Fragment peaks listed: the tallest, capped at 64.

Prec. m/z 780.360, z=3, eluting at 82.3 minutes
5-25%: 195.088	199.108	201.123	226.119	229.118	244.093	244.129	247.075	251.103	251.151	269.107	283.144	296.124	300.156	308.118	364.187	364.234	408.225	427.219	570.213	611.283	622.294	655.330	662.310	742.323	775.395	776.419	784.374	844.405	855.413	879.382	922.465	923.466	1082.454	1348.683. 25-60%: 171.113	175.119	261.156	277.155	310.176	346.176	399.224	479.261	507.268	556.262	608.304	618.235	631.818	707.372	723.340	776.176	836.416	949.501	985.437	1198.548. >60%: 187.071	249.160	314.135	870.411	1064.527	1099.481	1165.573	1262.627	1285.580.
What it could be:
1. LIHGMYEPYNEIHMWDYK (probable)
Elemental formula: C109H151N25O29S2
Calculated monoisotopic mass: 2338.0551 Da
Cleavages seen: 6 of 17
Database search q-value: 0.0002
Order not shown by the fragments: L1-H3, G4-E7, P8-I12, W15-D16, Y17-K18
Annotated peaks: 310.176: y2, 364.234: b3, 611.283: y4, 742.323: y5, 844.405: b7, 879.382: y6

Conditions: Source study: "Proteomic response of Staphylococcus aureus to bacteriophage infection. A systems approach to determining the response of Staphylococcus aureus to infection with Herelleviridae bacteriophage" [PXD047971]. Taxon: Staphylococcus aureus. The sample: strain: SA191REV (sequence type 239); material: cells; medium: LB. Protease used: trypsin. Tandem mass spectra were obtained on Q Exactive HF.